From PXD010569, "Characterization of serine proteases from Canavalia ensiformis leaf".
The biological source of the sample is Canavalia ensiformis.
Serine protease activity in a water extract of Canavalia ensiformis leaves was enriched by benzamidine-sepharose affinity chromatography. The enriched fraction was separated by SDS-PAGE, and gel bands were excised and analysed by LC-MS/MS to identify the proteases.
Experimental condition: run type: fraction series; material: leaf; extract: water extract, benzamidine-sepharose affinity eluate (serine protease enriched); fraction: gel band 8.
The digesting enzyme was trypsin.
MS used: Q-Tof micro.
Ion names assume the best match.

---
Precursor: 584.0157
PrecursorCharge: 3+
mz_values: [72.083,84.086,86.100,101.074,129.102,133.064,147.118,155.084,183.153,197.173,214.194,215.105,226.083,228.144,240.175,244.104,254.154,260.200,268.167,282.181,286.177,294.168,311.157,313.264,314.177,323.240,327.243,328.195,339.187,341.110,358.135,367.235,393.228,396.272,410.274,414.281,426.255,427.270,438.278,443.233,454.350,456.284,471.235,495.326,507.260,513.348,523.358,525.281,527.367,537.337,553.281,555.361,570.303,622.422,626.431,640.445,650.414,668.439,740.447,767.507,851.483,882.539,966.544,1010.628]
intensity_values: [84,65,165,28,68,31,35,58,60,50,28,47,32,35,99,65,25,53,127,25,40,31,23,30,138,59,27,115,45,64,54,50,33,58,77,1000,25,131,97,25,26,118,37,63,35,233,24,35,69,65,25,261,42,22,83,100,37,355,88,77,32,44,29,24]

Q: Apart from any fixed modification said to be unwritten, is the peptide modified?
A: Modifications to report: none.

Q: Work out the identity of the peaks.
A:
414.281,y4+
668.439,b6+
555.361,b5+
513.348,y5+
86.100,imm L/I
314.177,internal-VDV
268.167,internal-PGI
456.284,b4+
328.195,internal-IVD
640.445,a6+
438.278,b4-H2O+
740.447,y7+
72.083,imm V
626.431,y6+
767.507,b7+
527.367,a5+
129.102,y1-H2O+
537.337,b5-H2O+
323.240,b3-H2O+
396.272,y4-H2O+
155.084,internal-PG
358.135,internal-DQN
260.200,y2+
367.235,internal-IVPG
215.105,internal-VD
882.539,b8+
650.414,b6-H2O+
147.118,y1+
851.483,y8-NH3+
313.264,a3+
966.544,y9-NH3+
101.074,imm Q
214.194,a2+
254.154,internal-VPG
426.255,y8-NH3++
1010.628,b9+

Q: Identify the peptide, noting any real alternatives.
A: KIVDVLVDQNIVPGIK
Certainty: 0.99

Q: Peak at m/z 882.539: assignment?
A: Peak m/z 882.539 -> b8+: the first 8 residues (KIVDVLVD), charge 1+.

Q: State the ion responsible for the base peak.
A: m/z: 414.281 | Ion: y4+ | Description: the last 4 residues (PGIK), charge 1+